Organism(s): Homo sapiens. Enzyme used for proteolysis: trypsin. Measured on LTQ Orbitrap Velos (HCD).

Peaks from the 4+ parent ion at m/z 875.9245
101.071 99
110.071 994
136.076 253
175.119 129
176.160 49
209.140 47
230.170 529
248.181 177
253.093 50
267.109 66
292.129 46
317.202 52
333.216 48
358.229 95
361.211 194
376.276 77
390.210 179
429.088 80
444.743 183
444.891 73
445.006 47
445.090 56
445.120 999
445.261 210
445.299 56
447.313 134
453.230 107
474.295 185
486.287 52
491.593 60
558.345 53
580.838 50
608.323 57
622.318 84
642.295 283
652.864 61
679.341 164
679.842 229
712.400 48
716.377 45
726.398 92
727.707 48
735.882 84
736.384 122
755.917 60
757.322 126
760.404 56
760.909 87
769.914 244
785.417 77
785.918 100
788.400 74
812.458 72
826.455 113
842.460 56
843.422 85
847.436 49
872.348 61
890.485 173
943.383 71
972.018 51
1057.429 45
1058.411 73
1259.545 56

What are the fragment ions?
y1 175.119 | y3 390.210 | y5 642.295 | y6 757.322 | y7 872.348 | y8 943.383 | y9 1058.411 | b1 358.229 | b2 486.287 | b4 716.377 | b6(2+) 580.838 | b8(2+) 652.864 | b9(2+) 726.398 | b10(2+) 769.914 | b11(2+) 826.455 | b12(2+) 890.485 | b13(2+) 972.018 | b10-H2O(2+) 760.909 | GSF internal 292.129 | Q immonium 101.071 | H immonium 110.071 | Y immonium 136.076 | tag ion 230.170

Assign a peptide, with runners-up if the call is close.
1. [+229.1629]-QQTESK[+229.1629]GSFSIQYTYHVDAN[+0.9840]DHDQSR (prob. 0.99)